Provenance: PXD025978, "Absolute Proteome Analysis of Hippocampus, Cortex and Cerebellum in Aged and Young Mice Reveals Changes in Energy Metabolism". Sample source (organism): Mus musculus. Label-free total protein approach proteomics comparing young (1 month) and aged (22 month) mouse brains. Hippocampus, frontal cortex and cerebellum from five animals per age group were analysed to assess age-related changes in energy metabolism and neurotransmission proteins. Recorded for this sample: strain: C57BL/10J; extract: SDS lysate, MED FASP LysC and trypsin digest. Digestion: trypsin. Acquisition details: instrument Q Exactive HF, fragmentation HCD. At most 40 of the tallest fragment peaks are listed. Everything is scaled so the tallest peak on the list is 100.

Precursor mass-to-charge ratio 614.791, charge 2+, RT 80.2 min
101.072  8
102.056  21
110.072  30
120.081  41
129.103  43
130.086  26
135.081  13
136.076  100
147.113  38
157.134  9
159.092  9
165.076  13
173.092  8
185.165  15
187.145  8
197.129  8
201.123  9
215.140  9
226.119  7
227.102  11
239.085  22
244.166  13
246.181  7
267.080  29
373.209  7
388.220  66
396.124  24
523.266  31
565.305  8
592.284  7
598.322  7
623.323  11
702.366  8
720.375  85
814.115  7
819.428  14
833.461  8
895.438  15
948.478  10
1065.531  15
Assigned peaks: 147.113 -> y1 +K, 623.323 -> y5, 720.375 -> y6 +P, 833.461 -> y7 +L, 267.080 -> b2 +YC, 396.124 -> b3 +E, 129.103 -> y1-H2O, 130.086 -> y1-NH3, 239.085 -> a2, 102.056 -> imm(E), 136.076 -> imm(Y)
Top hit: YCELPPYLCK, probability 99%
Elemental formula: C57H85N11O15S2 | Calculated mass: 1227.5668 Da | Matched intensity: 50% | Bonds covered: 5 of 9 | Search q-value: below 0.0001 | Species: Mus musculus | Measured neutral mass: 1227.567 Da | Residues whose order the peaks leave open: Y1-C2, P6-C9